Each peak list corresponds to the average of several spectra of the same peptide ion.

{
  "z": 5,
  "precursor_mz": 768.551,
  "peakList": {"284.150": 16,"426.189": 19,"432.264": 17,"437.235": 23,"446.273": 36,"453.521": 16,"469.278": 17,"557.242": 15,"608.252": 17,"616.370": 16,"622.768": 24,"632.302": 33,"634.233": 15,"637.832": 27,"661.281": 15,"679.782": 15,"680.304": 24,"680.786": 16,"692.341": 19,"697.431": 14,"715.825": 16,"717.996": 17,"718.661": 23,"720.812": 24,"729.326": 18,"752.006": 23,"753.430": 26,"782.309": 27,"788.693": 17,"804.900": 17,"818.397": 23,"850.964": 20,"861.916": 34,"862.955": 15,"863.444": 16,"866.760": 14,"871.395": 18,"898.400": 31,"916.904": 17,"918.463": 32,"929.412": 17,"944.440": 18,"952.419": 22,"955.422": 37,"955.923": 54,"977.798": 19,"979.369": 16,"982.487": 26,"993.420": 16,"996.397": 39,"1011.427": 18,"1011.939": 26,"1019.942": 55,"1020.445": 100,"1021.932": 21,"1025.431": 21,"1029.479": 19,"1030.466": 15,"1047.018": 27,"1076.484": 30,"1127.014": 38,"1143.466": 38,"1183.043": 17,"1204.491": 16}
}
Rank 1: YFDAHFTNFTGGVETIENC[Carbamidomethyl]VC[Carbamidomethyl]LHEEDHGILWK (0.90)
PTMs: carbamidomethylation on C19 and carbamidomethylation on C21
Formula: C172H244N44O53S2
Monoisotopic mass: 3837.7192 Da
Backbone bonds with an ion: 15 of 31
Residues whose order the peaks leave open: Y1-N8, V20-L22, H23-D26, G28-I29, L30-K32
Peak assignments: 1020.445: y16++ 13C | 1019.942: y16++ | 955.923: y15++ 13C | 996.397: b8 | 1127.014: y18++ | 1143.466: b9 | 955.422: y15++ | 446.273: y3 | 632.302: y10++ | 898.400: y14++ | 1076.484: y17++ | 753.430: y6 | 1011.939: y16-NH3++ 13C | 720.812: b13-NH3++ | 622.768: b10++ | 680.304: y16+++ | 818.397: y13++ | 1011.427: y16-NH3++ | 729.326: b13++ | 717.996: y17+++ | 1183.043: y19-NH3++ | 616.370: y5 | 979.369: b8-NH3 | 679.782: b12++

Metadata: Species of origin: Zea mays. Fragmentation type: CID.